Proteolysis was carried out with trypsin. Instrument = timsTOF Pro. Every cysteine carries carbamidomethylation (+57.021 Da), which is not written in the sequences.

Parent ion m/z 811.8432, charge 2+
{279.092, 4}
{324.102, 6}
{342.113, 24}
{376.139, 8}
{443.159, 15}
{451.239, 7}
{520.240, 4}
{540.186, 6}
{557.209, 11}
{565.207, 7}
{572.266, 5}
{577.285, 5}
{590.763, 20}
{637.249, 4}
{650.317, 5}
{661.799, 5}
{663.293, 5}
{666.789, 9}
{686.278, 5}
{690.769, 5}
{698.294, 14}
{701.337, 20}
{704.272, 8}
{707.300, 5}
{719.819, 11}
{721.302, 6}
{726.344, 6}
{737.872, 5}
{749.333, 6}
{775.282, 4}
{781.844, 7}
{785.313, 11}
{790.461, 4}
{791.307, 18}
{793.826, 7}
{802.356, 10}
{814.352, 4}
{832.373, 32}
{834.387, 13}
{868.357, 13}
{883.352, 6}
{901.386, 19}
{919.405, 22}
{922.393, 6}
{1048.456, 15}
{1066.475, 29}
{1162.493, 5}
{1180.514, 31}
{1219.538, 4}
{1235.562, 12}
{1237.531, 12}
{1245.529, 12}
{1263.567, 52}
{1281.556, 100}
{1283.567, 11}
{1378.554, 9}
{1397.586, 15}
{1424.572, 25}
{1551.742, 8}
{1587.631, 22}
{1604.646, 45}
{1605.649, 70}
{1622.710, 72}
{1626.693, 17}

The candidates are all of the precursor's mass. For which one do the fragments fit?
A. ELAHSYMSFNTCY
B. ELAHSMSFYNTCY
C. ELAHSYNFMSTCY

Candidate A. How many b and y ions match? 14 for A, 9 for B and 8 for C.

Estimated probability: 0.99
Peak labels: 324.102 y2-18 | 342.113 y2 | 443.159 y3 | 451.239 b4 | 540.186 y4-17 | 557.209 y4 | 590.763 b10(2+) | 690.769 y11(2+) | 701.337 b6 | 704.272 y5 | 721.302 b12(2+) | 791.307 y6 | 814.352 b7-18 | 832.373 b7 | 901.386 b8-18 | 919.405 b8 | 1048.456 b9-18 | 1066.475 b9 | 1162.493 b10-18 | 1180.514 b10 | 1263.567 b11-18 | 1281.556 b11 | 1424.572 b12-17